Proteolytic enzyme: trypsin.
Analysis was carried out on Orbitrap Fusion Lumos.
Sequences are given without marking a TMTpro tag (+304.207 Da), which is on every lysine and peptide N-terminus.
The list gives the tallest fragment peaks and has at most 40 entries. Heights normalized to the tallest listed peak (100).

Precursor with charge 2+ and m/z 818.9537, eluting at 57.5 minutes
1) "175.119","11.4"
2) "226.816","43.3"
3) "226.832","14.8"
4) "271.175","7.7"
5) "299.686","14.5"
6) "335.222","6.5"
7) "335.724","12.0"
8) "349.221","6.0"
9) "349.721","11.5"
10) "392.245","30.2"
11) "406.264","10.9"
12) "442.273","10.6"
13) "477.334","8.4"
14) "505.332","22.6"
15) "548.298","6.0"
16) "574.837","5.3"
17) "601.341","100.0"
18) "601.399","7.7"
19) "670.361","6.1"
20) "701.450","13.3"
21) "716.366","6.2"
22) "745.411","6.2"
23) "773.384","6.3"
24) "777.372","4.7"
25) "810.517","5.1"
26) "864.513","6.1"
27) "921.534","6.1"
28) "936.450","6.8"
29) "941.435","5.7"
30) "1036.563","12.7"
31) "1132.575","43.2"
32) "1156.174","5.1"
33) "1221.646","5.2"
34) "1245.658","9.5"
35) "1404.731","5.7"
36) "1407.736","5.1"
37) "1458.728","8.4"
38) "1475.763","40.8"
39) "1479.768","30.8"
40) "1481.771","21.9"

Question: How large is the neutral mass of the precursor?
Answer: The calculation (m/z − 1.00728) × 2 returns 1635.893 Da.

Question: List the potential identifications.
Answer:
- SLPVYGN[+0.9840]GQQIR | 99%

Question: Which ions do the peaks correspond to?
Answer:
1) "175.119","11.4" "y1"
2) "226.816","43.3" "?"
3) "226.832","14.8" "?"
4) "271.175","7.7" "y2-NH3"
5) "299.686","14.5" "?"
6) "335.222","6.5" "?"
7) "335.724","12.0" "?"
8) "349.221","6.0" "?"
9) "349.721","11.5" "?"
10) "392.245","30.2" "b1"
11) "406.264","10.9" "?"
12) "442.273","10.6" "?"
13) "477.334","8.4" "a2"
14) "505.332","22.6" "b2"
15) "548.298","6.0" "?"
16) "574.837","5.3" "?"
17) "601.341","100.0" "y5"
18) "601.399","7.7" "?"
19) "670.361","6.1" "?"
20) "701.450","13.3" "b4"
21) "716.366","6.2" "y6"
22) "745.411","6.2" "?"
23) "773.384","6.3" "y7"
24) "777.372","4.7" "?"
25) "810.517","5.1" "?"
26) "864.513","6.1" "b5"
27) "921.534","6.1" "b6"
28) "936.450","6.8" "y8"
29) "941.435","5.7" "?"
30) "1036.563","12.7" "b7"
31) "1132.575","43.2" "y10"
32) "1156.174","5.1" "?"
33) "1221.646","5.2" "b9"
34) "1245.658","9.5" "y11"
35) "1404.731","5.7" "?"
36) "1407.736","5.1" "?"
37) "1458.728","8.4" "?"
38) "1475.763","40.8" "?"
39) "1479.768","30.8" "?"
40) "1481.771","21.9" "?"

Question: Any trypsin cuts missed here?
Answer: It has none.

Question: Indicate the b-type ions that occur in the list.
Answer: b1, b2, b4, b5, b6, b7 and b9.

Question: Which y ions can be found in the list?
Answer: y1, y5, y6, y7, y8, y10 and y11.